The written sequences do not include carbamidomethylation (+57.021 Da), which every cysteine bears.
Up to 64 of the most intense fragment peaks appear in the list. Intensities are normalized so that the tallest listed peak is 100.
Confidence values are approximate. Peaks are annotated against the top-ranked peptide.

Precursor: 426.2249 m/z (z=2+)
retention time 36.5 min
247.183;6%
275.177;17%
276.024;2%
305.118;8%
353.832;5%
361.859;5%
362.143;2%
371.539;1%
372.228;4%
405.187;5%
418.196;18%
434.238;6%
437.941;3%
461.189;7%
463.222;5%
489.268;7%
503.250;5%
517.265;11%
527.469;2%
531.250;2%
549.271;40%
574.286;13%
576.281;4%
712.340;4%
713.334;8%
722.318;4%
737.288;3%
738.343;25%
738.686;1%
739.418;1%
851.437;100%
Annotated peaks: 275.177 = a2; 418.196 = b3; 434.238 = y4; 489.268 = a4; 517.265 = b4; 531.250 = y5-H2O; 549.271 = y5; 574.286 = b5; 712.340 = y6; 851.437 = prec
Top hit: [Delta:H(2)C(2)]-IYDVGMK
How sure: strong, 85%
Modifications: an acetaldehyde adduct on the N-terminus
Calculated mass: 850.4259 Da
Precursor mass error: +11.0 ppm
Bond coverage: 5 of 6
Precursor neutral mass: 850.435 Da
Order not shown by the fragments: M6-K7

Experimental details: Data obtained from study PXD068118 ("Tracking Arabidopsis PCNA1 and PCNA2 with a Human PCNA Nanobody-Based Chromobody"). Organism of origin: Arabidopsis thaliana. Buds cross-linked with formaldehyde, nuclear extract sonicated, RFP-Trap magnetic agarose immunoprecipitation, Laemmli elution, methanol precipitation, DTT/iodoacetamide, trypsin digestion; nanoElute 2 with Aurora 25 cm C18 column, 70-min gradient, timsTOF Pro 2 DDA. Sample conditions: material: flower buds; genotype: pPCNA1-PCNA1-TagRFP expressing; treatment: pull-down with RFP-Trap; extract: formaldehyde cross-linked RFP-Trap immunoprecipitate. The proteins underwent trypsin digestion. Instrument used: timsTOF Pro 2.